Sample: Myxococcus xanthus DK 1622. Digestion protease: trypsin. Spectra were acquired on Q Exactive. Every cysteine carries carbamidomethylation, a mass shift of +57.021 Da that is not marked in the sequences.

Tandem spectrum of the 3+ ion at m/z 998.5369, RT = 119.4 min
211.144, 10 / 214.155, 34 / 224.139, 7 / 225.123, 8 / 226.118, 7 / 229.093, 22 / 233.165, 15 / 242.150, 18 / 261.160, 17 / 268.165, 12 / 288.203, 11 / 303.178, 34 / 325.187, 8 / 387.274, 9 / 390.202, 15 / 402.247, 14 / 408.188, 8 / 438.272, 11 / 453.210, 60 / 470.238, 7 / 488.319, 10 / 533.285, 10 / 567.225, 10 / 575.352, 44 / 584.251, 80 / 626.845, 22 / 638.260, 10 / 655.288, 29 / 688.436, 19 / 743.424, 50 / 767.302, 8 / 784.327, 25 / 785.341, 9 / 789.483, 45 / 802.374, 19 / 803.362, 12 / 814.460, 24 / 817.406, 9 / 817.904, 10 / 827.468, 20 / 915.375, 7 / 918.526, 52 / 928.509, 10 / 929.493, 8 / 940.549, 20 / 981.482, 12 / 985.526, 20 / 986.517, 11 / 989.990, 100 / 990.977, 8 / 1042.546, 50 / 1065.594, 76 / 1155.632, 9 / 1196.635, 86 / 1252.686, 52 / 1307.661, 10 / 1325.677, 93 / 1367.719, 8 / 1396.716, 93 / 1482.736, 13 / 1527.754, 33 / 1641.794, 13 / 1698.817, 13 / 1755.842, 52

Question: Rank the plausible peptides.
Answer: FLELGPVALPVFTQNDPLGGNAPLMVGAR, secure

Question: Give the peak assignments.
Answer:
m/z 1252.686: y13
m/z 743.424: y7
m/z 1042.546: y11
m/z 303.178: y3
m/z 814.460: y8
m/z 229.093: int. GGN
m/z 626.845: y13^2+
m/z 940.549: b9
m/z 985.526: y10
m/z 827.468: b8
m/z 261.160: b2
m/z 390.202: b3
m/z 233.165: a2
m/z 402.247: y4
m/z 268.165: int. LGP
m/z 533.285: y5
m/z 928.509: y9
m/z 1155.632: y12
m/z 1367.719: y14
m/z 325.187: int. GPVA

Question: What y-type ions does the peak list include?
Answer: y3, y4, y5, y7, y8, y9, y10, y11, y12, y13 and y14.

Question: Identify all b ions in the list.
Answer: b2, b3, b8 and b9.

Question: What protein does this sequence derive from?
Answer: Cell division protein FtsK (MXAN_5187, Q1D1Y3), residues 303 to 331.

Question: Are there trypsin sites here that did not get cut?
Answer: Missed cleavages: none.